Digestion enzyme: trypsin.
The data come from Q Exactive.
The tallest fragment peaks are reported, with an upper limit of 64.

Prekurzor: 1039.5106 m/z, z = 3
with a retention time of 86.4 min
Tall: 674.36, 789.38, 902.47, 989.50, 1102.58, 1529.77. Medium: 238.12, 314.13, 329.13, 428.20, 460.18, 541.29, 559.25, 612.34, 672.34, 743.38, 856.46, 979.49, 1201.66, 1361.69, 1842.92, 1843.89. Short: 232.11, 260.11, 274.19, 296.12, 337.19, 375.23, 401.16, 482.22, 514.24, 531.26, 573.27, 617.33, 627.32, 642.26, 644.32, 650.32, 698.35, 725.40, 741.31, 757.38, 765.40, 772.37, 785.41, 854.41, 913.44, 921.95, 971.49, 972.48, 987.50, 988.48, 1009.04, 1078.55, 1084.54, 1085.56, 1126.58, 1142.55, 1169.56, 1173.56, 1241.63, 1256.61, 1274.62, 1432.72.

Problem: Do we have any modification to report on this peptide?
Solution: Yes, it carries carbamidomethylation on C19.

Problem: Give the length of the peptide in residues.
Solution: 30 amino acid residues.

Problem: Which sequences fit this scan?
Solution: MGAEAVLALMDATPDTPAC[+57.0215]VISLDGNQTVR 99%

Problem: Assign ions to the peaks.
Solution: 232.11: a3; 260.11: b3; 274.19: y2; 296.12: internal-TPD-H2O; 314.13: internal-TPD; 329.13: internal-PAC[+57.0215]; 375.23: y3; 460.18: b5; 482.22: internal-PDTPA; 531.26: a6; 559.25: b6; 617.33: y5; 642.26: internal-PDTPAC[+57.0215]; 672.34: b7; 674.36: y6; 743.38: b8; 765.40: y14(2+); 772.37: y7-NH3; 789.38: y7; 856.46: b9; 902.47: y8; 913.44: y17-NH3(2+); 921.95: y17(2+); 971.49: y9-H2O; 972.48: y18(2+); 987.50: b10; 989.50: y9; 1085.56: y10-NH3; 1102.58: y10; 1173.56: b12; 1201.66: y11; 1256.61: b13-H2O; 1274.62: b13; 1361.69: y12; 1432.72: y13; 1529.77: y14; 1842.92: y17

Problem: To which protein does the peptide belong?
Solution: ATP-dependent 6-phosphofructokinase (DPMN_022614, A0A9D4NMT4), residues 332 to 361.